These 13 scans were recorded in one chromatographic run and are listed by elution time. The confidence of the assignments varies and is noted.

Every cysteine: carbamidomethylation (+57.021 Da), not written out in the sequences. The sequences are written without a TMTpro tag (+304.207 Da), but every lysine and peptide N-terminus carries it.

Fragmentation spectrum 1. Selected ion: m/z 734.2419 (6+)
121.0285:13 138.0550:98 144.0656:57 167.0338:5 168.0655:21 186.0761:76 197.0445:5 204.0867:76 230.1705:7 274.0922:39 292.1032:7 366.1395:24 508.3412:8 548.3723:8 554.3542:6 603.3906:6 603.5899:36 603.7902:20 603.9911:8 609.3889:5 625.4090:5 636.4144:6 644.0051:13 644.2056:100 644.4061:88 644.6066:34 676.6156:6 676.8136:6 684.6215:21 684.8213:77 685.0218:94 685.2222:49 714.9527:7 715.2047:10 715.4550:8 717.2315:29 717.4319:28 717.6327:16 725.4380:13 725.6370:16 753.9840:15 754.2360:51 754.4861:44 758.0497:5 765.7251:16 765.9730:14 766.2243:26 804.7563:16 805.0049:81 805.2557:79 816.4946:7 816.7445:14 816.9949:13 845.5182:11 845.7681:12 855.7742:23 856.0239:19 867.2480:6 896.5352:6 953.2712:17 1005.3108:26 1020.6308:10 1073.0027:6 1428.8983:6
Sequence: none found

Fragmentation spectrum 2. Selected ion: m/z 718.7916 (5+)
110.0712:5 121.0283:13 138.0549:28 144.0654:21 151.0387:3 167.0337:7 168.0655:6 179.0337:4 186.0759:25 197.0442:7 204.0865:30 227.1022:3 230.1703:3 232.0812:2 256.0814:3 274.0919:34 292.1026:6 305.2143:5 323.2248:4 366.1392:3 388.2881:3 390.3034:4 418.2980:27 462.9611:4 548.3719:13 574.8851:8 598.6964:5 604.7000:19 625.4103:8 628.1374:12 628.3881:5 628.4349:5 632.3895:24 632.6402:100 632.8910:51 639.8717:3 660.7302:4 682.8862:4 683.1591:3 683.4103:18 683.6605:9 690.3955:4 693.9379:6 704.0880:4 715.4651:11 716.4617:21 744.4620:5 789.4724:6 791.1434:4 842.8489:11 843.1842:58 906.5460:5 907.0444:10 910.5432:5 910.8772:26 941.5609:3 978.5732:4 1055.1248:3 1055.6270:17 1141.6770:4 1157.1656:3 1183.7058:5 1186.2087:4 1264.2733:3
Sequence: IPLSPEVTHTKPAPK with O-linked sugar of composition HexNAc3Hex1NeuAc1 (+1062.386 Da) (unlocalised) (strong, 90%)
What each peak is:
110.0712 5 imm. H
121.0283 13 n/a
138.0549 28 HexNAc fragment oxonium
144.0654 21 HexNAc fragment oxonium
151.0387 3 n/a
167.0337 7 n/a
168.0655 6 HexNAc-2H2O oxonium
179.0337 4 n/a
186.0759 25 HexNAc-H2O oxonium
197.0442 7 n/a
204.0865 30 HexNAc oxonium
227.1022 3 int. PE
230.1703 3 n/a
232.0812 2 n/a
256.0814 3 n/a
274.0919 34 NeuAc-H2O oxonium
292.1026 6 NeuAc oxonium
305.2143 5 whole tag
323.2248 4 n/a
366.1392 3 HexHexNAc oxonium
388.2881 3 n/a
390.3034 4 a1
418.2980 27 b1
462.9611 4 y7+++
548.3719 13 y2
574.8851 8 y5++
598.6964 5 n/a
604.7000 19 b11+++
625.4103 8 y6++
628.1374 12 n/a
628.3881 5 n/a
628.4349 5 b3
632.3895 24 n/a
632.6402 100 Y0++++
632.8910 51 Y0++++ isotope
639.8717 3 b9++
660.7302 4 b13+++
682.8862 4 n/a
683.1591 3 n/a
683.4103 18 Y1++++
683.6605 9 Y1++++ isotope
690.3955 4 b10++
693.9379 6 y7++
704.0880 4 y14+++
715.4651 11 b4
716.4617 21 y4
744.4620 5 y8++
789.4724 6 n/a
791.1434 4 n/a
842.8489 11 n/a
843.1842 58 Y0+++
906.5460 5 b11++
907.0444 10 y11++
910.5432 5 n/a
910.8772 26 Y1+++
941.5609 3 b6
978.5732 4 n/a
1055.1248 3 n/a
1055.6270 17 y14++
1141.6770 4 b8
1157.1656 3 n/a
1183.7058 5 n/a
1186.2087 4 n/a
1264.2733 3 Y0++

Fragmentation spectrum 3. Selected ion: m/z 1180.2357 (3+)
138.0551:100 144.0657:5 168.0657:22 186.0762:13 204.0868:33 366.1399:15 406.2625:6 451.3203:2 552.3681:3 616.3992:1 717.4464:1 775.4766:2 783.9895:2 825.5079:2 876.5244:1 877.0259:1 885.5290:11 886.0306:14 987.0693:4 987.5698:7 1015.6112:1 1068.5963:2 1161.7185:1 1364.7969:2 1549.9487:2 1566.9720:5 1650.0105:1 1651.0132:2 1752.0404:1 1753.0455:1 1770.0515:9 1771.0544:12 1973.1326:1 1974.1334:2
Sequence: TPLTANITK, glycosylated (about 1972 Da of glycan, composition uncertain) (strong, 90%)
What each peak is:
138.0551 100 HexNAc fragment oxonium
144.0657 5 HexNAc fragment oxonium
168.0657 22 HexNAc-2H2O oxonium
186.0762 13 HexNAc-H2O oxonium
204.0868 33 HexNAc oxonium
366.1399 15 HexHexNAc oxonium
406.2625 6 b1
451.3203 2 y1
552.3681 3 y2
616.3992 1 b3
717.4464 1 b4
775.4766 2 n/a
783.9895 2 Y0++
825.5079 2 n/a
876.5244 1 n/a
877.0259 1 n/a
885.5290 11 Y1++
886.0306 14 Y1++ isotope
987.0693 4 Y2++
987.5698 7 Y2++ isotope
1015.6112 1 b7
1068.5963 2 n/a
1161.7185 1 y8
1364.7969 2 n/a
1549.9487 2 n/a
1566.9720 5 Y0
1650.0105 1 n/a
1651.0132 2 n/a
1752.0404 1 n/a
1753.0455 1 n/a
1770.0515 9 Y1
1771.0544 12 Y1 isotope
1973.1326 1 Y2
1974.1334 2 Y2 isotope

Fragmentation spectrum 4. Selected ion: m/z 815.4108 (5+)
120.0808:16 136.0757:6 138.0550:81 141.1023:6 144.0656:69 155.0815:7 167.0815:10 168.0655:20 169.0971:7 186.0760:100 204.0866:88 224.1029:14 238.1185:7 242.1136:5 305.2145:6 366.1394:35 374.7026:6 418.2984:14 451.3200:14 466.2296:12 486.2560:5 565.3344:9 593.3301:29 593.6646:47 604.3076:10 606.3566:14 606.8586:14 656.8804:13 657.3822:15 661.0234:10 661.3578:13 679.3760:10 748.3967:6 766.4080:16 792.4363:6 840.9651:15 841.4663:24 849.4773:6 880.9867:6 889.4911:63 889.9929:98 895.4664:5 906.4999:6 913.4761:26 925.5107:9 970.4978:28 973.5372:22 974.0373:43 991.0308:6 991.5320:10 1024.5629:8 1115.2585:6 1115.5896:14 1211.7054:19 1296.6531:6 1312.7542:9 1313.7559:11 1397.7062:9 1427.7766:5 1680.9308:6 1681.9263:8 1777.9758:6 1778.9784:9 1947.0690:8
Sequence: no confident match

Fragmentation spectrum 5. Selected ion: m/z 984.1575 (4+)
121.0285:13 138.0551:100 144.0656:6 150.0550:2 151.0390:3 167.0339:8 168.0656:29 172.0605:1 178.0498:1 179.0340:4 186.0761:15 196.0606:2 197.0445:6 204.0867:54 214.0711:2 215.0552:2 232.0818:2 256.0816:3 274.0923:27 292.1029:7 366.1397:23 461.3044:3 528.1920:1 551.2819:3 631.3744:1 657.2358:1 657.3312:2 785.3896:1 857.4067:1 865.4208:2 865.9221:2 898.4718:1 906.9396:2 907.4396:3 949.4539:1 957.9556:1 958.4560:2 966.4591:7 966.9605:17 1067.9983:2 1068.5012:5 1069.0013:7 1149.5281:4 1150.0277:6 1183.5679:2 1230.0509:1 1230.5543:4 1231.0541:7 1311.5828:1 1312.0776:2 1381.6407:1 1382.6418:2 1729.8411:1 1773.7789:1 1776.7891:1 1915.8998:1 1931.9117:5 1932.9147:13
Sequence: unassigned

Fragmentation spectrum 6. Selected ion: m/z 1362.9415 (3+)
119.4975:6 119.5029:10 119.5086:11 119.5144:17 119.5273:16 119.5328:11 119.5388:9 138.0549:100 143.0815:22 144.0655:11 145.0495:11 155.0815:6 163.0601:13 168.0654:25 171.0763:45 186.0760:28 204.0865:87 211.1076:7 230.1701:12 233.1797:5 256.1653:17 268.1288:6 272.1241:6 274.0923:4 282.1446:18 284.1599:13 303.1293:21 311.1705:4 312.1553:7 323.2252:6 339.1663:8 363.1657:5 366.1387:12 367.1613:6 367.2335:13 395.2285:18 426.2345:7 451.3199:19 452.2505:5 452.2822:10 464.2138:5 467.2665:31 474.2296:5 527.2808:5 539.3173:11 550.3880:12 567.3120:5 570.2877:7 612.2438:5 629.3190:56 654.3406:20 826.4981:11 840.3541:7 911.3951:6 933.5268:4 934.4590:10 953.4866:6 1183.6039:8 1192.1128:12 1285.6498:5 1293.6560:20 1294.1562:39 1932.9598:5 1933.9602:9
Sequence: FSDGLESN[+1702.5813]SSTQFEVK selected as M+1 (strong, 90%)
Elemental formula: C156[13C]14H271N23[15N]4O86
What each peak is:
119.4975 6 n/a
119.5029 10 n/a
119.5086 11 n/a
119.5144 17 n/a
119.5273 16 n/a
119.5328 11 n/a
119.5388 9 n/a
138.0549 100 HexNAc fragment oxonium
143.0815 22 n/a
144.0655 11 HexNAc fragment oxonium
145.0495 11 n/a
155.0815 6 n/a
163.0601 13 n/a
168.0654 25 HexNAc-2H2O oxonium
171.0763 45 n/a
186.0760 28 HexNAc-H2O oxonium
204.0865 87 HexNAc oxonium
211.1076 7 n/a
230.1701 12 n/a
233.1797 5 n/a
256.1653 17 n/a
268.1288 6 n/a
272.1241 6 n/a
274.0923 4 n/a
282.1446 18 n/a
284.1599 13 n/a
303.1293 21 n/a
311.1705 4 n/a
312.1553 7 n/a
323.2252 6 n/a
339.1663 8 n/a
363.1657 5 n/a
366.1387 12 HexHexNAc oxonium
367.1613 6 n/a
367.2335 13 n/a
395.2285 18 n/a
426.2345 7 n/a
451.3199 19 y1
452.2505 5 n/a
452.2822 10 b1
464.2138 5 int. STQF
467.2665 31 n/a
474.2296 5 n/a
527.2808 5 n/a
539.3173 11 b2
550.3880 12 y2
567.3120 5 n/a
570.2877 7 n/a
612.2438 5 n/a
629.3190 56 n/a
654.3406 20 b3
826.4981 11 y4
840.3541 7 n/a
911.3951 6 n/a
933.5268 4 n/a
934.4590 10 n/a
953.4866 6 b6
1183.6039 8 n/a
1192.1128 12 Y0++
1285.6498 5 n/a
1293.6560 20 Y1++
1294.1562 39 Y1++ isotope
1932.9598 5 n/a
1933.9602 9 n/a

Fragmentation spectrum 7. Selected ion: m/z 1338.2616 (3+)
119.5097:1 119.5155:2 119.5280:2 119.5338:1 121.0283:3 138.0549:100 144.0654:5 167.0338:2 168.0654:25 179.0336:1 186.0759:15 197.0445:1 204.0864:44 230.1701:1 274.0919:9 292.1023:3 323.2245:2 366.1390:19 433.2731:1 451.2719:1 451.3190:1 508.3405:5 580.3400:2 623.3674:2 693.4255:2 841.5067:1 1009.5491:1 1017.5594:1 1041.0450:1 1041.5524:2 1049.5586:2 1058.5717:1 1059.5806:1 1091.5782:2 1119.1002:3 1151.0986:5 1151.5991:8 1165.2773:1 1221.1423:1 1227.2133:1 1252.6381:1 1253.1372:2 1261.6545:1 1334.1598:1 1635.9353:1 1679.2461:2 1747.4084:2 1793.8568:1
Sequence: GAFISN[+1913.6770]FSM[+15.9949]TVDGK selected as M+1 (strong, 90%)
Elemental formula: C154[13C]14H269N23[15N]4O81S
What each peak is:
119.5097 1 n/a
119.5155 2 n/a
119.5280 2 n/a
119.5338 1 n/a
121.0283 3 n/a
138.0549 100 HexNAc fragment oxonium
144.0654 5 HexNAc fragment oxonium
167.0338 2 n/a
168.0654 25 HexNAc-2H2O oxonium
179.0336 1 n/a
186.0759 15 HexNAc-H2O oxonium
197.0445 1 n/a
204.0864 44 HexNAc oxonium
230.1701 1 n/a
274.0919 9 NeuAc-H2O oxonium
292.1023 3 NeuAc oxonium
323.2245 2 n/a
366.1390 19 HexHexNAc oxonium
433.2731 1 b2
451.2719 1 n/a
451.3190 1 y1
508.3405 5 y2
580.3400 2 b3
623.3674 2 y3
693.4255 2 b4
841.5067 1 n/a
1009.5491 1 n/a
1017.5594 1 n/a
1041.0450 1 n/a
1041.5524 2 n/a
1049.5586 2 Y0++
1058.5717 1 n/a
1059.5806 1 n/a
1091.5782 2 n/a
1119.1002 3 n/a
1151.0986 5 Y1++
1151.5991 8 Y1++ isotope
1165.2773 1 n/a
1221.1423 1 n/a
1227.2133 1 n/a
1252.6381 1 Y2++
1253.1372 2 Y2++ isotope
1261.6545 1 n/a
1334.1598 1 n/a
1635.9353 1 n/a
1679.2461 2 n/a
1747.4084 2 n/a
1793.8568 1 n/a

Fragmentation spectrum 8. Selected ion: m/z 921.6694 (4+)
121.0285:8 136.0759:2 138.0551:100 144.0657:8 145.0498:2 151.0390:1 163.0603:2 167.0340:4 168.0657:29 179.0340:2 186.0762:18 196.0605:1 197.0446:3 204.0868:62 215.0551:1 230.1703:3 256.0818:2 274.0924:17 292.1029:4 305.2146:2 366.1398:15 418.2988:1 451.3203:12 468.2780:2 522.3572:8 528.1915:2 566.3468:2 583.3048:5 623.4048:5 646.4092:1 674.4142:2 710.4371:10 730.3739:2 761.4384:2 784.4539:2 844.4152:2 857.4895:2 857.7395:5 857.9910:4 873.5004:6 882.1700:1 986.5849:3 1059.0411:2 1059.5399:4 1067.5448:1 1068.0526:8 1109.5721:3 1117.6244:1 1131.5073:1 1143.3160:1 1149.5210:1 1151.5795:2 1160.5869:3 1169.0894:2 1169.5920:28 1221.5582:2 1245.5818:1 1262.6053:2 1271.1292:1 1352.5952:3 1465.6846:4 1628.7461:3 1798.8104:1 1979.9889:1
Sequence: YDFN[+1548.5448]SSMLYSTAK (strong, 90%)
Elemental formula: C143[13C]14H245N21[15N]4O72S
What each peak is:
121.0285 8 n/a
136.0759 2 imm. Y
138.0551 100 HexNAc fragment oxonium
144.0657 8 HexNAc fragment oxonium
145.0498 2 n/a
151.0390 1 n/a
163.0603 2 n/a
167.0340 4 n/a
168.0657 29 HexNAc-2H2O oxonium
179.0340 2 n/a
186.0762 18 HexNAc-H2O oxonium
196.0605 1 n/a
197.0446 3 n/a
204.0868 62 HexNAc oxonium
215.0551 1 n/a
230.1703 3 n/a
256.0818 2 n/a
274.0924 17 NeuAc-H2O oxonium
292.1029 4 NeuAc oxonium
305.2146 2 whole tag
366.1398 15 HexHexNAc oxonium
418.2988 1 n/a
451.3203 12 y1
468.2780 2 b1
522.3572 8 y2
528.1915 2 Hex2HexNAc oxonium
566.3468 2 n/a
583.3048 5 b2
623.4048 5 y3
646.4092 1 n/a
674.4142 2 n/a
710.4371 10 y4
730.3739 2 b3
761.4384 2 n/a
784.4539 2 n/a
844.4152 2 b4
857.4895 2 n/a
857.7395 5 n/a
857.9910 4 n/a
873.5004 6 y5
882.1700 1 n/a
986.5849 3 y6
1059.0411 2 n/a
1059.5399 4 n/a
1067.5448 1 n/a
1068.0526 8 Y0++
1109.5721 3 n/a
1117.6244 1 y7
1131.5073 1 b7-H2O
1143.3160 1 n/a
1149.5210 1 b7
1151.5795 2 n/a
1160.5869 3 n/a
1169.0894 2 n/a
1169.5920 28 Y1++
1221.5582 2 n/a
1245.5818 1 b8-NH3
1262.6053 2 b8
1271.1292 1 Y2++
1352.5952 3 n/a
1465.6846 4 n/a
1628.7461 3 n/a
1798.8104 1 n/a
1979.9889 1 n/a

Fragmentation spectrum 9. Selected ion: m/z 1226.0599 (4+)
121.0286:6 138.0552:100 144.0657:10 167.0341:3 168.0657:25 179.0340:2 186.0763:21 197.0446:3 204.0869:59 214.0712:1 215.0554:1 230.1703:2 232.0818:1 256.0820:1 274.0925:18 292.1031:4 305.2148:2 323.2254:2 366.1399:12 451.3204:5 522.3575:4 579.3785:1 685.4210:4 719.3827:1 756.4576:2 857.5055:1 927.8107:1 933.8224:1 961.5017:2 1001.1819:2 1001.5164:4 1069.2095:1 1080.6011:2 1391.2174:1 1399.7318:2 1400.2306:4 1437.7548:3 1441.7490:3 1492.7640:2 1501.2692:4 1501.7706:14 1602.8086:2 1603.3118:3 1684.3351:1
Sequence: YELRVDLEDFENNTAYAK with an N-glycan of about 2102 Da, composition not settled, taking the precursor as the M+1 isotope peak (strong, 90%)
What each peak is:
121.0286 6 n/a
138.0552 100 HexNAc fragment oxonium
144.0657 10 HexNAc fragment oxonium
167.0341 3 n/a
168.0657 25 HexNAc-2H2O oxonium
179.0340 2 n/a
186.0763 21 HexNAc-H2O oxonium
197.0446 3 n/a
204.0869 59 HexNAc oxonium
214.0712 1 n/a
215.0554 1 n/a
230.1703 2 n/a
232.0818 1 n/a
256.0820 1 n/a
274.0925 18 n/a
292.1031 4 n/a
305.2148 2 whole tag
323.2254 2 n/a
366.1399 12 HexHexNAc oxonium
451.3204 5 y1
522.3575 4 y2
579.3785 1 n/a
685.4210 4 y3
719.3827 1 b9++
756.4576 2 y4
857.5055 1 y5
927.8107 1 n/a
933.8224 1 n/a
961.5017 2 n/a
1001.1819 2 Y1+++
1001.5164 4 Y1+++ isotope
1069.2095 1 n/a
1080.6011 2 b6
1391.2174 1 n/a
1399.7318 2 Y0++
1400.2306 4 Y0++ isotope
1437.7548 3 b9
1441.7490 3 n/a
1492.7640 2 n/a
1501.2692 4 Y1++
1501.7706 14 n/a
1602.8086 2 Y2++
1603.3118 3 Y2++ isotope
1684.3351 1 n/a

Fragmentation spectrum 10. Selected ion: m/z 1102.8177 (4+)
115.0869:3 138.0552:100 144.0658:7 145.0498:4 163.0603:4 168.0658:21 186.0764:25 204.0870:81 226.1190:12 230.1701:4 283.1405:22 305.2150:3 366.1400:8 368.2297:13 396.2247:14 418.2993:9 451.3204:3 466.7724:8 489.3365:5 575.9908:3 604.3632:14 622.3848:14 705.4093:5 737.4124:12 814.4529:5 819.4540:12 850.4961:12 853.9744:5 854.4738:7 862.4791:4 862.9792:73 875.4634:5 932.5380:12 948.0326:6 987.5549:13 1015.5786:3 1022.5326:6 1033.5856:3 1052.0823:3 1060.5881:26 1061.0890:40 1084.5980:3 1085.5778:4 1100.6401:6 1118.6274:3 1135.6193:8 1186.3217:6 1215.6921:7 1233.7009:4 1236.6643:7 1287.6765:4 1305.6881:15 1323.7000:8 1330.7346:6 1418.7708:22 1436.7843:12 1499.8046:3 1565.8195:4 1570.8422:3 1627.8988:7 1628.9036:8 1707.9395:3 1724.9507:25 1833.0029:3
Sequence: no reliable match

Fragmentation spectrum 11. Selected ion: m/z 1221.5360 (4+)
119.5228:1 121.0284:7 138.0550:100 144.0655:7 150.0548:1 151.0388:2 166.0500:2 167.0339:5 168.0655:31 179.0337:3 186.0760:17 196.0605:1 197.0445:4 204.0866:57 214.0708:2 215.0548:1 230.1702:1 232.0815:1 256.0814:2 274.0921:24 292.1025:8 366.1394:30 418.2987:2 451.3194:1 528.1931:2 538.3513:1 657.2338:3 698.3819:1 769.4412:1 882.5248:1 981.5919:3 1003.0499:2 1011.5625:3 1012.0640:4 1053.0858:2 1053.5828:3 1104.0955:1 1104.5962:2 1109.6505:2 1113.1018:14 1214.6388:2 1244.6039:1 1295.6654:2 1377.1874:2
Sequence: ITYSIVQTN[+2861.0001]CSK (strong, 90%)
Elemental formula: C185[13C]14H326N26[15N]4O106S
What each peak is:
119.5228 1 n/a
121.0284 7 n/a
138.0550 100 HexNAc fragment oxonium
144.0655 7 HexNAc fragment oxonium
150.0548 1 n/a
151.0388 2 n/a
166.0500 2 n/a
167.0339 5 n/a
168.0655 31 HexNAc-2H2O oxonium
179.0337 3 n/a
186.0760 17 HexNAc-H2O oxonium
196.0605 1 n/a
197.0445 4 n/a
204.0866 57 HexNAc oxonium
214.0708 2 n/a
215.0548 1 n/a
230.1702 1 n/a
232.0815 1 n/a
256.0814 2 n/a
274.0921 24 NeuAc-H2O oxonium
292.1025 8 NeuAc oxonium
366.1394 30 HexHexNAc oxonium
418.2987 2 b1
451.3194 1 y1
528.1931 2 Hex2HexNAc oxonium
538.3513 1 y2
657.2338 3 HexHexNAcNeuAc oxonium
698.3819 1 y3
769.4412 1 b4
882.5248 1 b5
981.5919 3 b6
1003.0499 2 n/a
1011.5625 3 Y0++
1012.0640 4 Y0++ isotope
1053.0858 2 n/a
1053.5828 3 n/a
1104.0955 1 n/a
1104.5962 2 n/a
1109.6505 2 b7
1113.1018 14 Y1++
1214.6388 2 Y2++
1244.6039 1 n/a
1295.6654 2 Y3++
1377.1874 2 n/a

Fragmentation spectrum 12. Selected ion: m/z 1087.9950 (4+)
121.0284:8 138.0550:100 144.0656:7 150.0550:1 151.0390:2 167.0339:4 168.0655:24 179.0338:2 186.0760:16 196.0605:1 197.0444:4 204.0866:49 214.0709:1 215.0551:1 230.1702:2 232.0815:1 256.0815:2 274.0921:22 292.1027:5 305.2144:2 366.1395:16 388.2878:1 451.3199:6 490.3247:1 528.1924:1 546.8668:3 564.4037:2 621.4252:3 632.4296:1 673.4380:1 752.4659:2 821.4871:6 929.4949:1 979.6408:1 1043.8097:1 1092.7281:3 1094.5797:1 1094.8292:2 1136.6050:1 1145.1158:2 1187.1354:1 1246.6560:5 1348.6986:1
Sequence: TLLNASCDNMLMGIK, glycosylated (about 2060 Da of glycan, composition uncertain) (strong, 90%)
What each peak is:
121.0284 8 n/a
138.0550 100 HexNAc fragment oxonium
144.0656 7 HexNAc fragment oxonium
150.0550 1 n/a
151.0390 2 n/a
167.0339 4 n/a
168.0655 24 HexNAc-2H2O oxonium
179.0338 2 n/a
186.0760 16 HexNAc-H2O oxonium
196.0605 1 n/a
197.0444 4 n/a
204.0866 49 HexNAc oxonium
214.0709 1 n/a
215.0551 1 n/a
230.1702 2 n/a
232.0815 1 n/a
256.0815 2 n/a
274.0921 22 NeuAc-H2O oxonium
292.1027 5 NeuAc oxonium
305.2144 2 whole tag
366.1395 16 HexHexNAc oxonium
388.2878 1 n/a
451.3199 6 y1
490.3247 1 n/a
528.1924 1 Hex2HexNAc oxonium
546.8668 3 n/a
564.4037 2 y2
621.4252 3 y3
632.4296 1 b3
673.4380 1 n/a
752.4659 2 y4
821.4871 6 n/a
929.4949 1 n/a
979.6408 1 n/a
1043.8097 1 n/a
1092.7281 3 n/a
1094.5797 1 n/a
1094.8292 2 n/a
1136.6050 1 n/a
1145.1158 2 Y0++
1187.1354 1 n/a
1246.6560 5 Y1++
1348.6986 1 n/a

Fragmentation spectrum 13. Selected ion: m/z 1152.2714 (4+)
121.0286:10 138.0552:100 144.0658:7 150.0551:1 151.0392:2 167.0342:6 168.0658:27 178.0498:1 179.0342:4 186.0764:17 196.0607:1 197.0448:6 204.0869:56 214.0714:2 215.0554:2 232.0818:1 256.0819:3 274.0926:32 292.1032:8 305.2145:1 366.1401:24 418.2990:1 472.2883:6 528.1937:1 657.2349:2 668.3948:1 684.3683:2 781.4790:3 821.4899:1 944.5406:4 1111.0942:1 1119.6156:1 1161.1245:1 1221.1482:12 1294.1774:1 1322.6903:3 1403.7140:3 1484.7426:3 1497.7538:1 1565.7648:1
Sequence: TVYLYPNQTGLPDPLSR plus an N-glycan near 2368 Da; its composition is open (strong, 90%)
What each peak is:
121.0286 10 n/a
138.0552 100 HexNAc fragment oxonium
144.0658 7 HexNAc fragment oxonium
150.0551 1 n/a
151.0392 2 n/a
167.0342 6 n/a
168.0658 27 HexNAc-2H2O oxonium
178.0498 1 n/a
179.0342 4 n/a
186.0764 17 HexNAc-H2O oxonium
196.0607 1 n/a
197.0448 6 n/a
204.0869 56 HexNAc oxonium
214.0714 2 n/a
215.0554 2 n/a
232.0818 1 n/a
256.0819 3 n/a
274.0926 32 NeuAc-H2O oxonium
292.1032 8 NeuAc oxonium
305.2145 1 whole tag
366.1401 24 HexHexNAc oxonium
418.2990 1 n/a
472.2883 6 y4
528.1937 1 Hex2HexNAc oxonium
657.2349 2 HexHexNAcNeuAc oxonium
668.3948 1 b3
684.3683 2 y6
781.4790 3 b4
821.4899 1 n/a
944.5406 4 b5
1111.0942 1 n/a
1119.6156 1 Y0++
1161.1245 1 n/a
1221.1482 12 Y1++
1294.1774 1 Y1+Fuc++
1322.6903 3 Y2++
1403.7140 3 Y3++
1484.7426 3 Y4++
1497.7538 1 n/a
1565.7648 1 Y5++

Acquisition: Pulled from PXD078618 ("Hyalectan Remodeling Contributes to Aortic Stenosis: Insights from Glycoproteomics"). The sample is from Homo sapiens. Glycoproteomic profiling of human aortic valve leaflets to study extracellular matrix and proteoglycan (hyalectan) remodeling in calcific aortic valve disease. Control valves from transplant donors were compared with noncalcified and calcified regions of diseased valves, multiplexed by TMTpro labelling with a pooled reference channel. Experimental condition: material: aortic valve leaflet; extract: guanidine HCl extract, glycopeptide enriched (HILIC-Z); multiplexed groups: control valve, noncalcified and calcified regions of diseased valve, pooled reference. Proteolytic enzyme: trypsin. Fragmentation was carried out by HCD, with Orbitrap Ascend as the instrument.